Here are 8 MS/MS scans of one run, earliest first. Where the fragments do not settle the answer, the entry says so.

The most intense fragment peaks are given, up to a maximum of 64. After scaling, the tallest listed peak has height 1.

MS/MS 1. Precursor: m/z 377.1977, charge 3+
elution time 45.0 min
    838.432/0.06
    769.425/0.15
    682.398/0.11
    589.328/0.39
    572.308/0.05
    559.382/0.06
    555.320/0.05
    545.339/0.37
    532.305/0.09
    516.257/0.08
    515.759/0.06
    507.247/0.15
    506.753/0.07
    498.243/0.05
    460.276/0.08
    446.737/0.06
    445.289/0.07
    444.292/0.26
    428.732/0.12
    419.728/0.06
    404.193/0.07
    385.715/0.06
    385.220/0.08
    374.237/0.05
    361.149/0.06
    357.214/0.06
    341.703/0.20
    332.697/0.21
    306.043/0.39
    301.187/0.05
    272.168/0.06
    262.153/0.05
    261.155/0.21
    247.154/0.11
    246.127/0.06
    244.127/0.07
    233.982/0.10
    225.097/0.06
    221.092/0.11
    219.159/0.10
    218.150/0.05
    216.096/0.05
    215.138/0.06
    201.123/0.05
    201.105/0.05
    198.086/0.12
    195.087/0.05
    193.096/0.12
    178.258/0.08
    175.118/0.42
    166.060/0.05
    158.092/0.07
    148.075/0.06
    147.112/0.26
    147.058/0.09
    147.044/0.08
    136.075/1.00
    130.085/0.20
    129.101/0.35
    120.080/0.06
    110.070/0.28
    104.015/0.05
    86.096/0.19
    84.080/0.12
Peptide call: VC[+71.0371]SSHTGLVR (confidence 90%)
Neutral mass: 1128.571 Da
Ions assigned:
y1 175.118
y4 444.292
y5 545.339
y6 682.398
y6^2+ 341.703
y7 769.425
y7^2+ 385.220
y8^2+ 428.732
y9^2+ 515.759
b3 361.149
y1-NH3 158.092
y6-H2O^2+ 332.697
y8-H2O^2+ 419.728
y9-H2O^2+ 506.753
y9-NH3^2+ 507.247
a2 246.127
imm L/I 86.096
imm H 110.070

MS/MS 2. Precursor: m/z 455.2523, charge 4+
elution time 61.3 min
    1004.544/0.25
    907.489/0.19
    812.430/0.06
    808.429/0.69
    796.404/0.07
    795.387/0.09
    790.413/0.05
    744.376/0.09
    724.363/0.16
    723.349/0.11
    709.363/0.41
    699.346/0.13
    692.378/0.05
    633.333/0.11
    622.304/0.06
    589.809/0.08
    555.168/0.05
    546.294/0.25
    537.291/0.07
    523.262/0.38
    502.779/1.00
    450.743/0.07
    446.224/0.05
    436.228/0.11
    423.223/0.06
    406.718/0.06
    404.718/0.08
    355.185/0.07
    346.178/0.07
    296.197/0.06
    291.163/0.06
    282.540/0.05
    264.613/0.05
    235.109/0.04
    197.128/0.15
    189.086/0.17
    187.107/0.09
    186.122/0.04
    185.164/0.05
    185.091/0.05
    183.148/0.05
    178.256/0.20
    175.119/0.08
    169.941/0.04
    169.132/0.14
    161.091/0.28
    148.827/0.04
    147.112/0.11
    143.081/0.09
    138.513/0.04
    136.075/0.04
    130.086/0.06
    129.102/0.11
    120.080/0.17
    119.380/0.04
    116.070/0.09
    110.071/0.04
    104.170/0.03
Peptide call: EKSHINVVVIGHVDSGK (confidence 90%)
Calculated mass: 1816.9795 Da; Precursor error: +0.3 ppm; Matched intensity: 33%; Neutral mass: 1816.980 Da
Ions assigned:
y1 147.112
y3 291.163
y7 699.346
y8 812.430
y8^2+ 406.718
b6 709.363
b6^2+ 355.185
b7 808.429
b7^2+ 404.718
b8 907.489
y1-H2O 129.102
y1-NH3 130.086
y2-H2O 186.122
y2-NH3 187.107
y8-NH3 795.387
b6-H2O^2+ 346.178
b7-H2O 790.413
p-H2O^4+ 450.743
imm H 110.071

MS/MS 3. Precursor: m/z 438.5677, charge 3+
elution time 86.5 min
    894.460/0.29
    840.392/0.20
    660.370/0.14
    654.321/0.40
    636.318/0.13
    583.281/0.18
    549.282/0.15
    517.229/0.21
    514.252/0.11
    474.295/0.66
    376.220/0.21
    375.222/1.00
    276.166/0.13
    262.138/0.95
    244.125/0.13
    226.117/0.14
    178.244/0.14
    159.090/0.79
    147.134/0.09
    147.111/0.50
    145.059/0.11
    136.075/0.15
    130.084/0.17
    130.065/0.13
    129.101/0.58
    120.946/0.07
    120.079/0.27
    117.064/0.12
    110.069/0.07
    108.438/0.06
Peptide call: GSFKYAWVLDK (confidence 99%)
Calculated mass: 1312.6816 Da; Precursor error: -0.2 ppm; Matched intensity: 85%; Neutral mass: 1312.681 Da
Ions assigned:
y1 147.111
y2 262.138
y3 375.222
y4 474.295
y5 660.370
y7 894.460
b2 145.059
b5 583.281
b6 654.321
b7 840.392
y1-H2O 129.101
y1-NH3 130.084
y2-H2O 244.125
b6-H2O 636.318
a2 117.064
int(FK) 276.166
int(KYAW) 549.282
imm F 120.079
imm Y 136.075
imm W 159.090

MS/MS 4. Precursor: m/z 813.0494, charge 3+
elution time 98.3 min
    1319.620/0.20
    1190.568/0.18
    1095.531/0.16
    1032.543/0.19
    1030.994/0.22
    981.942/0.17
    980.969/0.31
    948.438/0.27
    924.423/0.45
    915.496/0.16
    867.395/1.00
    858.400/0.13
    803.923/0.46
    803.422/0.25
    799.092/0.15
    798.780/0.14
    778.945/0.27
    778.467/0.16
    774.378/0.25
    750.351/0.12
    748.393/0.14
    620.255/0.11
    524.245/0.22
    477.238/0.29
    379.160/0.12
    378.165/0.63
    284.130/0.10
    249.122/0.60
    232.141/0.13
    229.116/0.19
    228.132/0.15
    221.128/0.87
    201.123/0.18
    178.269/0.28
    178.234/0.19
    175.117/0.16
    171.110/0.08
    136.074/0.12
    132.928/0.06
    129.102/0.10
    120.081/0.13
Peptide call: TFEVINPSTEEEIC[+71.0371]HIYEGR (confidence 90%)
Neutral mass: 2436.126 Da
Ions assigned:
y1 175.117
y2 232.141
y4 524.245
y6 774.378
y7 948.438
y9 1190.568
y10 1319.620
y14^2+ 867.395
y15^2+ 924.423
y16^2+ 980.969
b2 249.122
b3 378.165
b4 477.238
y14-H2O^2+ 858.400
a2 221.128
int(EV-CO) 201.123
int(IN) 228.132
int(EV) 229.116
imm F 120.081
imm Y 136.074

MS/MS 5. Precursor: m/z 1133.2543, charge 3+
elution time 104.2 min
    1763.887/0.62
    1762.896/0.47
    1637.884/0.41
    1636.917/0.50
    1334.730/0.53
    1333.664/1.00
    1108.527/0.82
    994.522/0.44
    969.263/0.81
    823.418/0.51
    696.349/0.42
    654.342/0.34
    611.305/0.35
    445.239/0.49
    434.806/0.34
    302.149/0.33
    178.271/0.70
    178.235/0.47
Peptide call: SASQHAGLAGLDISTLLPFGQPVIVNDHNPNSK (confidence 60%); something unlisted (confidence 40%)
Neutral mass: 3396.741 Da
Ions assigned:
y4 445.239
y6 696.349
y12 1333.664
y16 1762.896
b9 823.418
b12 1108.527
b13^2+ 611.305
int(PFG) 302.149
y16 13C 1763.887

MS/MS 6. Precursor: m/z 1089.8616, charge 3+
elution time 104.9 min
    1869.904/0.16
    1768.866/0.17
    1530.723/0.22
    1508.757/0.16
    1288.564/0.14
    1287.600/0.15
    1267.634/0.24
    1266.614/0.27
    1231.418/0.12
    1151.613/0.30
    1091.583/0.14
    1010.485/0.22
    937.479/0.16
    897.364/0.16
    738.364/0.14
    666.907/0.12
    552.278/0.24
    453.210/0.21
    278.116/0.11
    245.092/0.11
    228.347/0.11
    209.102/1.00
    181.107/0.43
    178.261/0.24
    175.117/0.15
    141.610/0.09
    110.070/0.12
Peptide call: HAPM[+15.9949]ISDEIYNIVMENKDTLNSAIVYDR (confidence 85%); something unlisted (confidence 15%)
Calculated mass: 3266.5588 Da; Precursor error: +1.3 ppm; Matched intensity: 59%; Neutral mass: 3266.563 Da
Ions assigned:
y1 175.117
y3 453.210
y4 552.278
y8 937.479
y10 1151.613
y11 1266.614
y13 1508.757
y15 1768.866
b2 209.102
b8 897.364
a2 181.107
imm H 110.070

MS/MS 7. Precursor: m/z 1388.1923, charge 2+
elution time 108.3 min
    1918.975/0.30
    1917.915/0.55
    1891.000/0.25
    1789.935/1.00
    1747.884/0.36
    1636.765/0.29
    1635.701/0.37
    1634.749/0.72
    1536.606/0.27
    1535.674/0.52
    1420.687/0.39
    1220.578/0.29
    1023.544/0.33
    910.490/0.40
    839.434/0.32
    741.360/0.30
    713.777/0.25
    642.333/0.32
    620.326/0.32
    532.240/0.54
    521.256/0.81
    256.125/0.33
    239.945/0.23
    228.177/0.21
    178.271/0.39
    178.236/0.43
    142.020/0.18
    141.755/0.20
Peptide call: ATTIDEQVGLIVDSLNDEELVSTADK (confidence 60%); something unlisted (confidence 40%)
Neutral mass: 2774.370 Da
Ions assigned:
y5 521.256
y6 620.326
y11 1220.578
y13 1420.687
y15 1634.749
y16 1747.884
b3-H2O 256.125

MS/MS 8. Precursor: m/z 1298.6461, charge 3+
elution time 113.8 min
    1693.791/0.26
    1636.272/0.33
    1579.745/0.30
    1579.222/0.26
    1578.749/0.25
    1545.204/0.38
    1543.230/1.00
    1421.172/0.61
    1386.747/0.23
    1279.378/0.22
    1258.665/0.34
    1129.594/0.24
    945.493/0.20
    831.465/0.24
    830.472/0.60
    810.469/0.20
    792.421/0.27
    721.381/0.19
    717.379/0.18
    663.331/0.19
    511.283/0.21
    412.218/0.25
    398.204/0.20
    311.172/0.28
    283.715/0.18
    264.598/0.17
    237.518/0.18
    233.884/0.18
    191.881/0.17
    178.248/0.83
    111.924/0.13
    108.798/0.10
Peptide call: LSNPVLNAPFPEEYFEGLTEEMKEALDLSIENVR (confidence 90%)
Calculated mass: 3892.9081 Da; Precursor error: +2.2 ppm; Matched intensity: 48%; Neutral mass: 3892.916 Da
Ions assigned:
y6 717.379
y7 830.472
y8 945.493
y11 1258.665
y12 1386.747
y24^2+ 1421.172
y26^2+ 1543.230
y27^2+ 1578.749
b4 412.218
b5 511.283
b7-NH3 721.381
b8-NH3 792.421
int(SNPV) 398.204

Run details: Sample details: organism: Saccharomyces cerevisiae. Cleaved with trypsin. MS2 fragmentation method: HCD.